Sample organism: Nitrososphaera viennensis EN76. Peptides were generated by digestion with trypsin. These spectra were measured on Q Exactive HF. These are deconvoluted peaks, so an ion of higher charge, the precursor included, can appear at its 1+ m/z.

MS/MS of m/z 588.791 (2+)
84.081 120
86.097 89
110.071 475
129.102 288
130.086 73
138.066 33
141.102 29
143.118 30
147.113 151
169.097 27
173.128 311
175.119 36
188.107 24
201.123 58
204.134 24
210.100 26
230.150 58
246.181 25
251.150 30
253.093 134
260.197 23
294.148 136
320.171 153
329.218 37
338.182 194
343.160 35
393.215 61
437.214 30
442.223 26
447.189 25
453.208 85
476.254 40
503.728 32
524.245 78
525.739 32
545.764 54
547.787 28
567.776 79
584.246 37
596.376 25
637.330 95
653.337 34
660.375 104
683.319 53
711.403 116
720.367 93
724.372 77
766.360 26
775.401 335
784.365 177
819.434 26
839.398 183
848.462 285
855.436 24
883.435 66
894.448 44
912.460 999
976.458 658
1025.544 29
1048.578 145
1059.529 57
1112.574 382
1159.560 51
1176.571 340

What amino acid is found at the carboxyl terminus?
That is lysine (K).

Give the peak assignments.
147.113 [y1+] | 294.148 [y2+] | 393.215 [y3+] | 653.337 [y5+] | 724.372 [y6+] | 839.398 [y7+] | 976.458 [y8+] | 201.123 [b2+] | 338.182 [b3+] | 453.208 [b4+] | 524.245 [b5+] | 637.330 [b6+] | 784.365 [b7+] | 883.435 [b8+] | 442.223 [b8++] | 129.102 [y1-H2O+] | 130.086 [y1-NH3+] | 230.150 [y2-CH4SO+] | 329.218 [y3-CH4SO+] | 476.254 [y4-CH4SO+] | 660.375 [y6-CH4SO+] | 775.401 [y7-CH4SO+] | 912.460 [y8-CH4SO+] | 1025.544 [y9-CH4SO+] | 320.171 [b3-H2O+] | 720.367 [b7-CH4SO+] | 766.360 [b7-H2O+] | 819.434 [b8-CH4SO+] | 173.128 [a2+] | 855.436 [a8+] | 1176.571 [precursor+] | 251.150 [int LH] | 253.093 [int HD] | 437.214 [int LHDA] | 447.189 [int DALM(ox)] | 84.081 [immonium K-NH3] | 86.097 [immonium L/I] | 110.071 [immonium H]

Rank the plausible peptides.
SLHDALM(ox)VM(ox)K
Confidence: almost certain

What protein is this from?
Archaeal thermosome (ths5, A0A060HJE7), residues 395 to 404.